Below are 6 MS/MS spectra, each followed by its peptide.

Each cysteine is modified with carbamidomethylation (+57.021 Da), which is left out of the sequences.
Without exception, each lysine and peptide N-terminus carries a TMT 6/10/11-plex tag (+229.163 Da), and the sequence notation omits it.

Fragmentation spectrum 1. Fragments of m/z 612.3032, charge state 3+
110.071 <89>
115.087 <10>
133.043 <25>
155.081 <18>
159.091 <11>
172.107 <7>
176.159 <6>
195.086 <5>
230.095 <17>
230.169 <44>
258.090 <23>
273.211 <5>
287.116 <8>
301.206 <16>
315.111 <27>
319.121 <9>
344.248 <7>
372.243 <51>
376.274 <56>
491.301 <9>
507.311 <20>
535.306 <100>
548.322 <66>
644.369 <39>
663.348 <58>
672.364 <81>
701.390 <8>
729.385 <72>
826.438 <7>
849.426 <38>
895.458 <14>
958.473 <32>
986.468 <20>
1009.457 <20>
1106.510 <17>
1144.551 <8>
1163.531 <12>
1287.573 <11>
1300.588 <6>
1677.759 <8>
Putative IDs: {"AAYHGPCWDGDK": "99%"}
PTMs: only the fixed ones
Monoisotopic mass: 1833.8874 Da
Precursor mass error: +0.2 ppm
Share of listed intensity explained: 93%
Precursor neutral mass: 1833.888 Da
Residues whose order the peaks leave open: none
Peak assignments:
110.071 <89> = imm H
115.087 <10> = unknown
133.043 <25> = imm C(cam)
155.081 <18> = internal GP
159.091 <11> = imm W
172.107 <7> = unknown
176.159 <6> = unknown
195.086 <5> = internal HG
230.095 <17> = internal PC-CO
230.169 <44> = whole tag
258.090 <23> = internal PC
273.211 <5> = a1
287.116 <8> = unknown
301.206 <16> = b1
315.111 <27> = internal GPC
319.121 <9> = unknown
344.248 <7> = a2
372.243 <51> = b2
376.274 <56> = y1
491.301 <9> = y2
507.311 <20> = a3
535.306 <100> = b3
548.322 <66> = y3
644.369 <39> = a4
663.348 <58> = y4
672.364 <81> = b4
701.390 <8> = a5
729.385 <72> = b5
826.438 <7> = b6
849.426 <38> = y5
895.458 <14> = unknown
958.473 <32> = a7
986.468 <20> = b7
1009.457 <20> = y6
1106.510 <17> = y7
1144.551 <8> = unknown
1163.531 <12> = y8
1287.573 <11> = b9
1300.588 <6> = y9
1677.759 <8> = unknown

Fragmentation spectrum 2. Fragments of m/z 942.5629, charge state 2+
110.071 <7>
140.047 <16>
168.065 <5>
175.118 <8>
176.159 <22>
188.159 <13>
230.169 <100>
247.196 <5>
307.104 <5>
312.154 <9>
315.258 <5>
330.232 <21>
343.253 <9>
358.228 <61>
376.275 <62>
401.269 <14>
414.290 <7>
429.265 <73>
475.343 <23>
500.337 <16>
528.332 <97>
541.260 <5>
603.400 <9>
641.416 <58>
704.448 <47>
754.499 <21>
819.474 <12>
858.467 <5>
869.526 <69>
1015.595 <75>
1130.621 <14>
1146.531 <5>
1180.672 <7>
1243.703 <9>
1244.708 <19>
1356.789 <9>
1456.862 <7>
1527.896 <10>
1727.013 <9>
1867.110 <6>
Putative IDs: {"QAVIIDPVDTQVK": "99%"}
PTMs: only the fixed ones
Monoisotopic mass: 1883.1134 Da
Precursor mass error: -1.1 ppm
Share of listed intensity explained: 83%
Precursor neutral mass: 1883.111 Da
Residues whose order the peaks leave open: P7-V8
Peak assignments:
110.071 <7> = unknown
140.047 <16> = unknown
168.065 <5> = unknown
175.118 <8> = unknown
176.159 <22> = unknown
188.159 <13> = unknown
230.169 <100> = whole tag
247.196 <5> = unknown
307.104 <5> = unknown
312.154 <9> = internal DPV
315.258 <5> = unknown
330.232 <21> = a1
343.253 <9> = unknown
358.228 <61> = b1
376.275 <62> = y1
401.269 <14> = a2
414.290 <7> = unknown
429.265 <73> = b2
475.343 <23> = y2
500.337 <16> = a3
528.332 <97> = b3
541.260 <5> = internal PVDTQ
603.400 <9> = y3
641.416 <58> = b4
704.448 <47> = y4
754.499 <21> = b5
819.474 <12> = y5
858.467 <5> = unknown
869.526 <69> = b6
1015.595 <75> = y7
1130.621 <14> = y8
1146.531 <5> = unknown
1180.672 <7> = b9
1243.703 <9> = y9
1244.708 <19> = unknown
1356.789 <9> = y10
1456.862 <7> = unknown
1527.896 <10> = unknown
1727.013 <9> = unknown
1867.110 <6> = unknown

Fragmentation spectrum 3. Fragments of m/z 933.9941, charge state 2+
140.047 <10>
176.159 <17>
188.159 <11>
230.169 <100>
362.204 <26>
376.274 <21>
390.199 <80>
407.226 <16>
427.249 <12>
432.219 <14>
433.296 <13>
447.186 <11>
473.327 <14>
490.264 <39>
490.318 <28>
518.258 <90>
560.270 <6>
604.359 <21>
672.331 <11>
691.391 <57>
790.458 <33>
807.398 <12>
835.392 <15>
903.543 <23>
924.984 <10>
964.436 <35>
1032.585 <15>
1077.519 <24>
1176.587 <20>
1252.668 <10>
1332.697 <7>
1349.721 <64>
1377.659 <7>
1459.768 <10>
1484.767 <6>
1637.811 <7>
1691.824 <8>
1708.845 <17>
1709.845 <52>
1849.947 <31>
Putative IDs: {"CQPGYEIVSNGGK": "99%"}
PTMs: only the fixed ones
Monoisotopic mass: 1865.9711 Da
Precursor mass error: +1.3 ppm
Share of listed intensity explained: 79%
Precursor neutral mass: 1865.974 Da
Residues whose order the peaks leave open: none
Peak assignments:
140.047 <10> = unknown
176.159 <17> = unknown
188.159 <11> = unknown
230.169 <100> = whole tag
362.204 <26> = a1
376.274 <21> = y1
390.199 <80> = b1
407.226 <16> = unknown
427.249 <12> = unknown
432.219 <14> = unknown
433.296 <13> = y2
447.186 <11> = internal PGYE
473.327 <14> = unknown
490.264 <39> = a2
490.318 <28> = y3
518.258 <90> = b2
560.270 <6> = internal PGYEI
604.359 <21> = y4
672.331 <11> = b4
691.391 <57> = y5
790.458 <33> = y6
807.398 <12> = a5
835.392 <15> = b5
903.543 <23> = y7
924.984 <10> = parent-H2O²⁺
964.436 <35> = b6
1032.585 <15> = y8
1077.519 <24> = b7
1176.587 <20> = b8
1252.668 <10> = y10
1332.697 <7> = y11-NH3
1349.721 <64> = y11
1377.659 <7> = b10
1459.768 <10> = y12-H2O
1484.767 <6> = unknown
1637.811 <7> = unknown
1691.824 <8> = unknown
1708.845 <17> = unknown
1709.845 <52> = unknown
1849.947 <31> = unknown

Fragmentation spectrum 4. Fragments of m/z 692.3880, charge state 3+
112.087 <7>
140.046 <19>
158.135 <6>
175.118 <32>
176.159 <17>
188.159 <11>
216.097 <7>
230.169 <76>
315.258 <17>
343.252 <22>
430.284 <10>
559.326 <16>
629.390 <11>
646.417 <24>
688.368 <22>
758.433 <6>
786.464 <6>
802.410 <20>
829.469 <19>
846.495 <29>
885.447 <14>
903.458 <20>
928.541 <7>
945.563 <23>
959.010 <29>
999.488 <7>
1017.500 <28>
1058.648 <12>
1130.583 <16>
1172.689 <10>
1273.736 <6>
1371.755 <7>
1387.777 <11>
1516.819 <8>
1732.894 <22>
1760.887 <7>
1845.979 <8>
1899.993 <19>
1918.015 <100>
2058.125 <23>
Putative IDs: {"LSEENTNLVAENKR": "99%"}
PTMs: only the fixed ones
Monoisotopic mass: 2074.1424 Da
Precursor mass error: -0.1 ppm
Share of listed intensity explained: 67%
Precursor neutral mass: 2074.142 Da
Residues whose order the peaks leave open: A10-E11, N12-K13
Peak assignments:
112.087 <7> = imm R-NH3
140.046 <19> = unknown
158.135 <6> = unknown
175.118 <32> = y1
176.159 <17> = unknown
188.159 <11> = unknown
216.097 <7> = internal NT
230.169 <76> = whole tag
315.258 <17> = a1
343.252 <22> = b1
430.284 <10> = b2
559.326 <16> = b3
629.390 <11> = y3-NH3
646.417 <24> = y3
688.368 <22> = b4
758.433 <6> = y4-NH3
786.464 <6> = unknown
802.410 <20> = b5
829.469 <19> = y5-NH3
846.495 <29> = y5
885.447 <14> = b6-H2O
903.458 <20> = b6
928.541 <7> = y6-NH3
945.563 <23> = y6
959.010 <29> = unknown
999.488 <7> = b7-H2O
1017.500 <28> = b7
1058.648 <12> = y7
1130.583 <16> = b8
1172.689 <10> = y8
1273.736 <6> = y9
1371.755 <7> = unknown
1387.777 <11> = y10
1516.819 <8> = y11
1732.894 <22> = y13
1760.887 <7> = unknown
1845.979 <8> = unknown
1899.993 <19> = unknown
1918.015 <100> = unknown
2058.125 <23> = unknown

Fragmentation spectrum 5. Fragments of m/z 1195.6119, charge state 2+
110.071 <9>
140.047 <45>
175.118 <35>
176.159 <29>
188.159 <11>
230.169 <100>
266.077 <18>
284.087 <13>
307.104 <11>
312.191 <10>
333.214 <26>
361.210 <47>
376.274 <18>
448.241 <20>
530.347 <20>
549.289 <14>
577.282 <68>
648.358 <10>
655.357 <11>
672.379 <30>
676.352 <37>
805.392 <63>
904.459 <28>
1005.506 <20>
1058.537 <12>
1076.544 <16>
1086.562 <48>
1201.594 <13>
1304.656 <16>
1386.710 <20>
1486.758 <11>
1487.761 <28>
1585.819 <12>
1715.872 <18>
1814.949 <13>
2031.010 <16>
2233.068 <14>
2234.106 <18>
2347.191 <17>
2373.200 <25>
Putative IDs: {"MSEVEVTALDQNATPITWR": "99%"}
PTMs: only the fixed ones
Monoisotopic mass: 2389.2151 Da
Precursor mass error: -2.4 ppm
Share of listed intensity explained: 65%
Precursor neutral mass: 2389.209 Da
Residues whose order the peaks leave open: Q11-T14, P15-W18
Peak assignments:
110.071 <9> = unknown
140.047 <45> = unknown
175.118 <35> = y1
176.159 <29> = unknown
188.159 <11> = unknown
230.169 <100> = whole tag
266.077 <18> = unknown
284.087 <13> = unknown
307.104 <11> = unknown
312.191 <10> = internal TPI
333.214 <26> = a1
361.210 <47> = b1
376.274 <18> = unknown
448.241 <20> = b2
530.347 <20> = unknown
549.289 <14> = a3
577.282 <68> = b3
648.358 <10> = a4
655.357 <11> = y5-NH3
672.379 <30> = y5
676.352 <37> = b4
805.392 <63> = b5
904.459 <28> = b6
1005.506 <20> = b7
1058.537 <12> = b8-H2O
1076.544 <16> = b8
1086.562 <48> = y9
1201.594 <13> = y10
1304.656 <16> = b10
1386.710 <20> = unknown
1486.758 <11> = y13
1487.761 <28> = unknown
1585.819 <12> = y14
1715.872 <18> = unknown
1814.949 <13> = unknown
2031.010 <16> = unknown
2233.068 <14> = unknown
2234.106 <18> = unknown
2347.191 <17> = unknown
2373.200 <25> = unknown

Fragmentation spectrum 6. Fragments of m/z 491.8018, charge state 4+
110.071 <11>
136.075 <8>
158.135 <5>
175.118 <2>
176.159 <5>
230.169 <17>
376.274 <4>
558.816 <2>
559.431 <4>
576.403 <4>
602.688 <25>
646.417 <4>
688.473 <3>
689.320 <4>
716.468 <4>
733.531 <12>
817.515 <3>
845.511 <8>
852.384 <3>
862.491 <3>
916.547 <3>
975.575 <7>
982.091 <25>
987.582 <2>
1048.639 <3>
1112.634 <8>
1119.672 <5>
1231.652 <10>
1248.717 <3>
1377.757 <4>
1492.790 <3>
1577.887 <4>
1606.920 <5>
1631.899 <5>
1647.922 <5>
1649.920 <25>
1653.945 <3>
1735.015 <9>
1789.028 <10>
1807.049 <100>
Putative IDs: {"KEEAAEDKK": "99%"}
PTMs: only the fixed ones
Monoisotopic mass: 1963.1761 Da
Precursor mass error: +1.0 ppm
Share of listed intensity explained: 24%
Precursor neutral mass: 1963.178 Da
Residues whose order the peaks leave open: none
Peak assignments:
110.071 <11> = unknown
136.075 <8> = unknown
158.135 <5> = unknown
175.118 <2> = unknown
176.159 <5> = unknown
230.169 <17> = whole tag
376.274 <4> = y1
558.816 <2> = b6²⁺
559.431 <4> = a1
576.403 <4> = unknown
602.688 <25> = unknown
646.417 <4> = unknown
688.473 <3> = a2
689.320 <4> = unknown
716.468 <4> = b2
733.531 <12> = y2
817.515 <3> = a3
845.511 <8> = b3
852.384 <3> = unknown
862.491 <3> = unknown
916.547 <3> = b4
975.575 <7> = unknown
982.091 <25> = unknown
987.582 <2> = b5
1048.639 <3> = y5
1112.634 <8> = unknown
1119.672 <5> = y6
1231.652 <10> = b7
1248.717 <3> = y7
1377.757 <4> = y8
1492.790 <3> = unknown
1577.887 <4> = unknown
1606.920 <5> = unknown
1631.899 <5> = unknown
1647.922 <5> = unknown
1649.920 <25> = unknown
1653.945 <3> = unknown
1735.015 <9> = unknown
1789.028 <10> = unknown
1807.049 <100> = unknown

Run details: Origin (species): Nematostella vectensis. Digest: trypsin. Data acquired on Q Exactive.